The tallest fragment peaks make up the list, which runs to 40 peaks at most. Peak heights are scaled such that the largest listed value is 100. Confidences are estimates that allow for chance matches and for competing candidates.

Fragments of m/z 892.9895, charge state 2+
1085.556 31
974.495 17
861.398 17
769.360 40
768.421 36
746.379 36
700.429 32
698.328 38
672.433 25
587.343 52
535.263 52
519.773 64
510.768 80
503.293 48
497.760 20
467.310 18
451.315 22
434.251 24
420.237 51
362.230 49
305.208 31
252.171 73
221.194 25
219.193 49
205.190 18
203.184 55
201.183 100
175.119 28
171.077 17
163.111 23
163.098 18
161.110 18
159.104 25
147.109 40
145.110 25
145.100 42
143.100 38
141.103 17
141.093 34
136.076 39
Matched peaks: y1 at 451.315; y4 at 768.421; y7 at 1085.556; b1 at 362.230; b4 at 587.343; b5 at 700.429; a5 at 672.433
Leading candidate: (+304.21)-GPAGIP(+15.99)GFP(+15.99)GM(+15.99)K(+304.21)
Chance of being right: 40%
Precursor neutral mass: 1783.964 Da

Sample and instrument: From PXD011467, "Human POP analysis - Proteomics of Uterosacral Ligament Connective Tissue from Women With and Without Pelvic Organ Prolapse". The sample was taken from Homo sapiens. Sample conditions: material: uterosacral ligament connective tissue. Protein digestion was performed with trypsin. Instrument | Q Exactive.